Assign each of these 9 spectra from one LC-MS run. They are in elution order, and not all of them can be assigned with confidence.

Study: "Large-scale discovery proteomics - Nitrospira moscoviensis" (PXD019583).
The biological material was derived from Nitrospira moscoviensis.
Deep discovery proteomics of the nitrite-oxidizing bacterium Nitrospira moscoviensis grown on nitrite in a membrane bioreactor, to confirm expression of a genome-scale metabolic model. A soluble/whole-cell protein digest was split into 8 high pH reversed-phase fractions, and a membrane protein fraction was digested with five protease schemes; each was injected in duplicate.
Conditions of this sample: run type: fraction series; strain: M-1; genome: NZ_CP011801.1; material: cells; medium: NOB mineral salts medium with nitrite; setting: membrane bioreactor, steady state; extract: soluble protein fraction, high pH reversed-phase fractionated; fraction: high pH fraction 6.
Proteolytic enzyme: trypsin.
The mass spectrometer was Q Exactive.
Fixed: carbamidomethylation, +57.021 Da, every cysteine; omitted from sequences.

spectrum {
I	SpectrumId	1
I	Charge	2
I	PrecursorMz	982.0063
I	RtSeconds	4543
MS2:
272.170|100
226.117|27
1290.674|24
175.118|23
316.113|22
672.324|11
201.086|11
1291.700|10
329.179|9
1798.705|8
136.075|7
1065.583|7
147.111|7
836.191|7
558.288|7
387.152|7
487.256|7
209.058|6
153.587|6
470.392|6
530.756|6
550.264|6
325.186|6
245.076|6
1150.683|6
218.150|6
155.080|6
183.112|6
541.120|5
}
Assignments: 147.111 -> y1, 218.150 -> y2, 1065.583 -> y11, 1290.674 -> y14, 329.179 -> b3, 487.256 -> b5, 558.288 -> b6, 672.324 -> b7, 530.756 -> b11 2+, 183.112 -> b2-NH3, 226.117 -> int PGA, 136.075 -> Y immonium
Best hit: KAESAANPGAYLGAAMGALAK isolated at M+1 (prob. 90%)
Calculated mass: 1961.0040 Da; Intensity explained: 34%; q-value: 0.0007; Taxon: Nitrospira moscoviensis; Observed mass: 1961.998 Da (M+1 peak)

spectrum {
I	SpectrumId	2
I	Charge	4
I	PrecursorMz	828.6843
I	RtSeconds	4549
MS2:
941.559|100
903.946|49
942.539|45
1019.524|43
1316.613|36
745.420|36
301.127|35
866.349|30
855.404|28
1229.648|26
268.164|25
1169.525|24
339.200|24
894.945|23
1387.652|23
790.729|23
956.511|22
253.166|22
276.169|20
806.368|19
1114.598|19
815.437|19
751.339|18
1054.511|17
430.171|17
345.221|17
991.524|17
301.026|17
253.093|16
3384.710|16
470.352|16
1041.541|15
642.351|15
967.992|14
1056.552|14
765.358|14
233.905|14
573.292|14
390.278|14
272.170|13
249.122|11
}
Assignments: 345.221 -> y3, 745.420 -> y7, 1056.552 -> y10, 903.946 -> y17 2+, 967.992 -> y18 2+, 1041.541 -> y19 2+, 815.437 -> b7, 1019.524 -> b9, 1229.648 -> b11, 790.729 -> b21 3+, 894.945 -> y17-H2O 2+, 253.166 -> b2-NH3, 991.524 -> a9, 253.093 -> int DH, 268.164 -> int GPI, 276.169 -> int FK
Best hit: LRPDYIGFGPIFKPGSKEDHDPVTGIEGLR isolated at M+1 (prob. 90%)
Calculated mass: 3309.7146 Da; Intensity explained: 39%; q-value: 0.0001; Taxon: Nitrospira moscoviensis; Observed mass: 3310.708 Da (M+1 peak)

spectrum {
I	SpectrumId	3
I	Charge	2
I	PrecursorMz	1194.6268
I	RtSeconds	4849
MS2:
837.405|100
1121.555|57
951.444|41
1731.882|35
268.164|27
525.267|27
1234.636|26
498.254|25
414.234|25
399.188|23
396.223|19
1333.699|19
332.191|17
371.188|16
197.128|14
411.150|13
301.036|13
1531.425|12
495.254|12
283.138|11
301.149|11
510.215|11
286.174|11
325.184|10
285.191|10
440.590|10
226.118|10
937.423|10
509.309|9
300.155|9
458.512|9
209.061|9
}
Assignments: 332.191 -> y4, 495.254 -> y5, 837.405 -> y9, 951.444 -> y10, 1121.555 -> y12, 1234.636 -> y13, 1333.699 -> y14, 1731.882 -> y18, 286.174 -> b3, 414.234 -> b5, 197.128 -> b2-H2O, 268.164 -> b3-H2O, 396.223 -> b5-H2O, 509.309 -> b6-H2O, 300.155 -> int GIE, 301.149 -> int TAAG, 325.184 -> int INP, 371.188 -> int AGIE, 399.188 -> int PSDV, 498.254 -> int PSDVV
Best hit: LTAAGIEPSDVVIGINPGSTYGGAK isolated at M+1 (prob. 90%)
Calculated mass: 2386.2380 Da; Intensity explained: 78%; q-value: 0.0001; Taxon: Nitrospira moscoviensis; Observed mass: 2387.239 Da (M+1 peak)

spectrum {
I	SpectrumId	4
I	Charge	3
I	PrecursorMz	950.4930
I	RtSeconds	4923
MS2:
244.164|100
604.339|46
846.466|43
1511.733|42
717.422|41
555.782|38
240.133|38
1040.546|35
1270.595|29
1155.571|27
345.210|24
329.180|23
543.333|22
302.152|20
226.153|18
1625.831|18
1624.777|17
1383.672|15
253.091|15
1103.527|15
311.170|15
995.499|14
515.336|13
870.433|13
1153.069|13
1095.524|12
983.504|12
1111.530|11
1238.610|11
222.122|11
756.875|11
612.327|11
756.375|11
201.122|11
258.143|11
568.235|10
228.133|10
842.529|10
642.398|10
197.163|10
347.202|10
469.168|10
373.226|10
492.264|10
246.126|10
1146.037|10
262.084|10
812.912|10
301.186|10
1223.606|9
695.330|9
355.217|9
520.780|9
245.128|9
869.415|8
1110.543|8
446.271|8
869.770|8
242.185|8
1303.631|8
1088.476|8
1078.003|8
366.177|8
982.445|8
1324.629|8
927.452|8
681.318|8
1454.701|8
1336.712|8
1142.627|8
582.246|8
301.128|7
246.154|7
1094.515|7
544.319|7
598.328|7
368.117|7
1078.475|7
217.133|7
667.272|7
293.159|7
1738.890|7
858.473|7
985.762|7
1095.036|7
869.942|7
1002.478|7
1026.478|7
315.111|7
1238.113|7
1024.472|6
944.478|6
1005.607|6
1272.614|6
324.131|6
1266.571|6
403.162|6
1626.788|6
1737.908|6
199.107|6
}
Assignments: 246.154 -> y2, 347.202 -> y3, 446.271 -> y4, 604.339 -> y6, 717.422 -> y7, 846.466 -> y8, 492.264 -> y9 2+, 1040.546 -> y10, 520.780 -> y10 2+, 1155.571 -> y11, 1270.595 -> y12, 1383.672 -> y13, 1454.701 -> y14, 1511.733 -> y15, 756.375 -> y15 2+, 812.912 -> y16 2+, 1737.908 -> y17, 995.499 -> y19 2+, 1103.527 -> y21 2+, 1153.069 -> y22 2+, 1238.113 -> y24 2+, 1303.631 -> y25 2+, 242.185 -> b2, 373.226 -> b3, 543.333 -> b5, 642.398 -> b6, 858.473 -> b8, 1110.543 -> b10, 555.782 -> b10 2+, 612.327 -> b11 2+, 1336.712 -> b12, 1094.515 -> y21-H2O 2+, 1095.036 -> y21-NH3 2+, 355.217 -> b3-H2O, 515.336 -> a5, 201.122 -> int TV, 240.133 -> int GTV-H2O, 245.128 -> int LM, 253.091 -> int HD, 258.143 -> int GTV, 302.152 -> int LMG, 324.131 -> int GHE, 366.177 -> int HDL, 469.168 -> int SEHD, 756.875 -> y15 2+ isotope, 1238.610 -> y24 2+ isotope
Best hit: KLMGIVSEHDLLGALDDGHELGTVTAR isolated at M+2 (prob. 99%)
Calculated mass: 2846.4596 Da; Intensity explained: 55%; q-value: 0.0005; Taxon: Nitrospira moscoviensis; Observed mass: 2848.457 Da (M+2 peak)

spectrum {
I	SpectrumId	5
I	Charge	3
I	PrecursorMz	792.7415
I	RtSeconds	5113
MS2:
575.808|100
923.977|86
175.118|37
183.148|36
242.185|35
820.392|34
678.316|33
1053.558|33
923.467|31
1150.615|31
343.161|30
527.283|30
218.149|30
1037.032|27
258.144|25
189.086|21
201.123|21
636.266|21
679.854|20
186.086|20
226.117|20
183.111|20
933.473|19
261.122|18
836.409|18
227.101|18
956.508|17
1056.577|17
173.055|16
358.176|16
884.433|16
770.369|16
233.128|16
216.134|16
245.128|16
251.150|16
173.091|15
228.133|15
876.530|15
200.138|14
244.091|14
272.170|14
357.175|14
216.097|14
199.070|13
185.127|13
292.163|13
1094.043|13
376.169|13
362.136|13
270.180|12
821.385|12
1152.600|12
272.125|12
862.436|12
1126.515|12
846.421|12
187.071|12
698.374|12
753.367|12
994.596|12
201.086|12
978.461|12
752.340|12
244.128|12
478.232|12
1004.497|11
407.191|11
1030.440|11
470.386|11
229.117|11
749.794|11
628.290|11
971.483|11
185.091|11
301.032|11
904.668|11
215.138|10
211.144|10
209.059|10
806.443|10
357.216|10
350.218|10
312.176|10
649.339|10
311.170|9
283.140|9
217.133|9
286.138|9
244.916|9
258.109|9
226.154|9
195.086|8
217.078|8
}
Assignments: 218.149 -> y2, 956.508 -> y8, 1053.558 -> y9, 527.283 -> y9 2+, 1150.615 -> y10, 575.808 -> y10 2+, 229.117 -> b2, 286.138 -> b3, 357.175 -> b4, 862.436 -> b8, 200.138 -> y2-H2O, 1037.032 -> y18-NH3 2+, 201.123 -> a2, 258.144 -> a3, 228.133 -> int GAV, 244.091 -> int DGA, 343.161 -> int DGAV, 358.176 -> int PPY, 407.191 -> int YKD, 636.266 -> int PPYYD
Best hit: IDGAVYKDYTVPPYYDALLAK isolated at M+1 (prob. 90%)
Calculated mass: 2374.2097 Da; Intensity explained: 29%; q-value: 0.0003; Taxon: Nitrospira moscoviensis; Observed mass: 2375.203 Da (M+1 peak)

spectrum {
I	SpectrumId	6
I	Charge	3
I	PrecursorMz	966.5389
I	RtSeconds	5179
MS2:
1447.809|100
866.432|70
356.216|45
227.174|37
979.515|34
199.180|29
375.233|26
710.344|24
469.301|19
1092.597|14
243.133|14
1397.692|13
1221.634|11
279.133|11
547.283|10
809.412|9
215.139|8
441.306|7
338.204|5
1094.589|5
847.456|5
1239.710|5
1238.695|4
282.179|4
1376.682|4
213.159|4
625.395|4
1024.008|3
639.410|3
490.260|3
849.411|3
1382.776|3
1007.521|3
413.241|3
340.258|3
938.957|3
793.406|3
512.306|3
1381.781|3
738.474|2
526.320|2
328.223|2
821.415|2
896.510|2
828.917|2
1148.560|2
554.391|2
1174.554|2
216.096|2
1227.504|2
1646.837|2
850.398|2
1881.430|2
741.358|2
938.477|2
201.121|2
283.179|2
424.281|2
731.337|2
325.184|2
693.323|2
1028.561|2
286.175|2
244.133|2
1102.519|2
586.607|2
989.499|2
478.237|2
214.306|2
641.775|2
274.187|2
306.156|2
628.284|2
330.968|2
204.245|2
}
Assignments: 828.917 -> y14 2+, 1221.634 -> y21 2+, 227.174 -> b2, 340.258 -> b3, 639.410 -> b5, 199.180 -> a2
Best hit: LLLLWASTRLAFACGADLSIEVYRR isolated at M+3 (prob. 55%); something unlisted (prob. 45%)
Observed mass: 2896.595 Da (M+3 peak)

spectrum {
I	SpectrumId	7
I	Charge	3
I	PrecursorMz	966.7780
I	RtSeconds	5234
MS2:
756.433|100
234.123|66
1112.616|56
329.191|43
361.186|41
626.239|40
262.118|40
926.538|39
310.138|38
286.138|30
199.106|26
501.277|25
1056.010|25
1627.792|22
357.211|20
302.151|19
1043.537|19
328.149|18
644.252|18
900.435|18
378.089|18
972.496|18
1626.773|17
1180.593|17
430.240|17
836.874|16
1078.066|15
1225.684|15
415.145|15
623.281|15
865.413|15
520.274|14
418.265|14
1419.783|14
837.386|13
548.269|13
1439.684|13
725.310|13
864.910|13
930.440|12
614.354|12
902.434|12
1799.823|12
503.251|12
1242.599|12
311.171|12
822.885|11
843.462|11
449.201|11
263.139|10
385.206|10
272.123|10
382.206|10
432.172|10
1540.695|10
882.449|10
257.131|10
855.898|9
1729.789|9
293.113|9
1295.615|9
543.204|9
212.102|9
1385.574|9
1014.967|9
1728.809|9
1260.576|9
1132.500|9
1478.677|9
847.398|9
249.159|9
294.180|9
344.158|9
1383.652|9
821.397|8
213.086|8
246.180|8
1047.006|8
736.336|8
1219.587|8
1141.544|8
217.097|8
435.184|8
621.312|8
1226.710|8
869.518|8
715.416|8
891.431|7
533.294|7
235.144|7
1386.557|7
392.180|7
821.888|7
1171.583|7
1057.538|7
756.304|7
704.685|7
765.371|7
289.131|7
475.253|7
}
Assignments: 246.180 -> y2, 418.265 -> y4, 533.294 -> y5, 882.449 -> y8, 1141.544 -> y10, 1242.599 -> y11, 765.371 -> y13 2+, 1626.773 -> y14, 262.118 -> b2, 361.186 -> b3, 614.354 -> y6-H2O, 1260.576 -> y21-NH3 2+, 344.158 -> b3-NH3, 234.123 -> a2
Best hit: NFVYEICGCKPTWTMQSYVDTAVK isolated at M+1 (prob. 90%)
Calculated mass: 2896.3234 Da; Intensity explained: 17%; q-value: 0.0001; Taxon: Nitrospira moscoviensis; Observed mass: 2897.312 Da (M+1 peak)

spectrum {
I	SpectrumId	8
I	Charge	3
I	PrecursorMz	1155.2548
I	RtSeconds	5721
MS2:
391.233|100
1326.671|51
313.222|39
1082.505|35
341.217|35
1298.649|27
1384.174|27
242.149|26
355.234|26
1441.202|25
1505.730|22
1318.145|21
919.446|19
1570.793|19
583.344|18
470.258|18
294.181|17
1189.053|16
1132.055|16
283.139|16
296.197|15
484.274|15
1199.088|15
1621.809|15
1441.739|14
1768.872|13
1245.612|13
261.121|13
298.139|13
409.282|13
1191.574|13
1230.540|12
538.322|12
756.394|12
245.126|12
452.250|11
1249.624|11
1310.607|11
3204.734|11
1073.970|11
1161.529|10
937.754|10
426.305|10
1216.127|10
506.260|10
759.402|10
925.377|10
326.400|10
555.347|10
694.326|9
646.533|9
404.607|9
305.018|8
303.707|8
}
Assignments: -
Best hit: no peptide assigned
Observed mass: 3462.743 Da

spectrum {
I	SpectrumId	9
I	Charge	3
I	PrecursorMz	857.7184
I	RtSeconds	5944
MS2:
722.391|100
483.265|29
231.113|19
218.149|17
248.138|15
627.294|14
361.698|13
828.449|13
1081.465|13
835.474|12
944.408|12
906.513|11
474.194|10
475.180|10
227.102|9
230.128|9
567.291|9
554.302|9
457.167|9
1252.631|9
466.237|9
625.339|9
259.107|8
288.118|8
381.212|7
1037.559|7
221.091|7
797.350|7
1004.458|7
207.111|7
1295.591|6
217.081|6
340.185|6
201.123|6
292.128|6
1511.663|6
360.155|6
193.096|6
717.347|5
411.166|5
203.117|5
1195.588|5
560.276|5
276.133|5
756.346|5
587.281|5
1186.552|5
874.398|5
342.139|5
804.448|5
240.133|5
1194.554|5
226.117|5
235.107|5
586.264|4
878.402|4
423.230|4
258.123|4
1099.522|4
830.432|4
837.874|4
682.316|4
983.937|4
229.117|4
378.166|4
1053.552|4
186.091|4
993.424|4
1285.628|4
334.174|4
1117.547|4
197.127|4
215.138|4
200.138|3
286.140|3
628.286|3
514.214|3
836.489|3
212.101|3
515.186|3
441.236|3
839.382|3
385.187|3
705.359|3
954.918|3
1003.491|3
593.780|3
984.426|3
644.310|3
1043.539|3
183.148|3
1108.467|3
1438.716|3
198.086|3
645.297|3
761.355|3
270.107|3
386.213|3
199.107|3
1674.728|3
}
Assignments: 218.149 -> y2, 381.212 -> y3, 567.291 -> y4, 682.316 -> y5, 797.350 -> y6, 944.408 -> y7, 1081.465 -> y8, 1194.554 -> y9, 1295.591 -> y10, 1511.663 -> y12, 756.346 -> y12 2+, 1674.728 -> y13, 837.874 -> y13 2+, 954.918 -> y15 2+, 276.133 -> b2, 200.138 -> y2-H2O, 201.123 -> y2-NH3, 258.123 -> b2-H2O, 259.107 -> b2-NH3, 360.155 -> b3-NH3, 474.194 -> b4-H2O, 475.180 -> b4-NH3, 587.281 -> b5-H2O, 644.310 -> b6-H2O, 645.297 -> b6-NH3, 878.402 -> b8-H2O, 993.424 -> b17-H2O 2+, 248.138 -> a2, 286.140 -> int DLG, 292.128 -> int GYA, 334.174 -> int LGY, 515.186 -> int HFDD
Best hit: QFTDLGYAYSETLHFDDWYAK isolated at M+1 (prob. 99%)
Calculated mass: 2569.1438 Da; Intensity explained: 29%; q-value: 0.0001; Taxon: Nitrospira moscoviensis; Observed mass: 2570.133 Da (M+1 peak)